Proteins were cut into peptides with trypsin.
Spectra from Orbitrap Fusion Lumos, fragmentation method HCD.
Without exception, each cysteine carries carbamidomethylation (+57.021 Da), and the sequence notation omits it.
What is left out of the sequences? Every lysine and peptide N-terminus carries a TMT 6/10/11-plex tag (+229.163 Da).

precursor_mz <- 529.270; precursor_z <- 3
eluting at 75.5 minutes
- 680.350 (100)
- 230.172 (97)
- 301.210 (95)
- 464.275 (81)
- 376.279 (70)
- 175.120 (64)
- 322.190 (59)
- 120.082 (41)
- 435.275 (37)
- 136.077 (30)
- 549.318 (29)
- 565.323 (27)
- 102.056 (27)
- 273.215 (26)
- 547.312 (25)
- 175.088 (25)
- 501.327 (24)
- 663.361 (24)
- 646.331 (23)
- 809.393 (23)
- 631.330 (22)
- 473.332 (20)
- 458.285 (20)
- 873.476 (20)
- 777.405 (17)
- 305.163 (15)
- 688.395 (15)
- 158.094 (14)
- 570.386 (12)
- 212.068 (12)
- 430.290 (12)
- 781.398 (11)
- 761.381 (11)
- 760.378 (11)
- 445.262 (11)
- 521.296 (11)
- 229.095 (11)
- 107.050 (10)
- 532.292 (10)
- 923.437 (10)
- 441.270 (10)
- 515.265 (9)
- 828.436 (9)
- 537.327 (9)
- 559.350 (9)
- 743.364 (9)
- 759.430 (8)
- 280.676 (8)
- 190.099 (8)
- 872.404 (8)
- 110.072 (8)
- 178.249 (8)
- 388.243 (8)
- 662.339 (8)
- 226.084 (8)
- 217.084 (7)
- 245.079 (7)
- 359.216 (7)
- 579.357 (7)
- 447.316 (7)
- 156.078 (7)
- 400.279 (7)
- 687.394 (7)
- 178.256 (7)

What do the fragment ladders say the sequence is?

The precursor m/z of 529.270 at charge 3+ translates to a neutral mass of 1584.788 Da.

y ions: C-terminus first, starting mass water plus a proton (19.018):
y1 175.120: +156.102 = R
y2 322.190: +147.070 = F
y3 435.275: +113.085 = L/I
y4 549.318: +114.043 = N
y5 663.361: +114.043 = N
y6 777.405: +114.044 = N
What is left from the last y ion to MH+: 808.39 = residues left unassigned

b-ion ladder, read starting at the N-terminus, from a single proton (1.007):
b1 301.210: +300.203 = A with the terminal +229.16
b2 464.275: +163.065 = Y
b3 565.323: +101.048 = T
b4 680.350: +115.027 = D
b5 809.393: +129.043 = E
b6 923.437: +114.044 = N

Assigned peptide AYTDENNNLFR, theoretical mass 1584.774 Da. Caveat: nothing in these steps tells L from I.

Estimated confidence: 99%
Fragment ions:
E immonium 102.056
F immonium 120.082
Y immonium 136.077
y1-17 158.094
y1 175.120
internal TD 217.084
internal NN 229.095
whole tag 230.172
internal DE 245.079
a1 273.215
b1 301.210
y2-17 305.163
y2 322.190
y3 435.275
b2 464.275
y4-17 532.292
a3 537.327
b3-18 547.312
y4 549.318
b3 565.323
y5-17 646.331
b4-18 662.339
y5 663.361
b4 680.350
y6-17 760.378
y6 777.405
a5 781.398
b5 809.393
b6 923.437